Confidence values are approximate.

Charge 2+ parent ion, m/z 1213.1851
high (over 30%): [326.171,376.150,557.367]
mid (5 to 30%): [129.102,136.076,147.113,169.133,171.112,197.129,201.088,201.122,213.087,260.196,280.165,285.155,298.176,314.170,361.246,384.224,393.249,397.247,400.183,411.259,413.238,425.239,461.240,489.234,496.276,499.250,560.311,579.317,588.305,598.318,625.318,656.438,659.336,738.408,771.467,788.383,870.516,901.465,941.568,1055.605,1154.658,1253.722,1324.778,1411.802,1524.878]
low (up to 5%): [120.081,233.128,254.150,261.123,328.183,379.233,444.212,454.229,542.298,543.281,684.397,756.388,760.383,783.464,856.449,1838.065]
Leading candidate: YPDLVAEILSAVVNAVDVPVTLK
Chance of being right: 99%
PTMs: none | Precursor mass error: +1.7 ppm | Explained intensity: 88% | Observed mass: 2424.356 Da
Fragment annotation: y5 (557.367), PDL internal (326.171), b3 (376.150), PDLV internal (425.239), PD internal (213.087), PVT internal (298.176), b4 (489.234), y6 (656.438), PDLVAE internal (625.318), y3 (361.246), a4 (461.240), a5 (560.311), b7 (788.383), VPVT internal (397.247), PDLVA internal (496.276), b5 (588.305), PVT-H2O internal (280.165), immonium Y (136.076), y7 (771.467), b6 (659.336), VP internal (197.129), b8 (901.465), AEI internal (314.170), NAVD internal (400.183), y2 (260.196), y11 (1154.658), VP-CO internal (169.133), y14 (1411.802), PVTL internal (411.259), y10 (1055.605), y15 (1524.878), y1 (147.113), y8 (870.516), AE internal (201.088), VNA internal (285.155), LS internal (201.122), AVVN internal (384.224), y13 (1324.778), y9 (941.568), y1-H2O (129.102), y12 (1253.722), LVAE internal (413.238), VA internal (171.112), b2 (261.123), a2 (233.128), y18 (1838.065), a7 (760.383)

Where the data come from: Species listed for the study: Candida albicans and Proteus mirabilis HI4320. Recorded for this sample: strain: HI4320; medium: KBM cell culture medium; treatment: none (unconditioned medium); time: 5 h. The peptides come from proteins digested with trypsin. Note that the instrument was Q Exactive HF.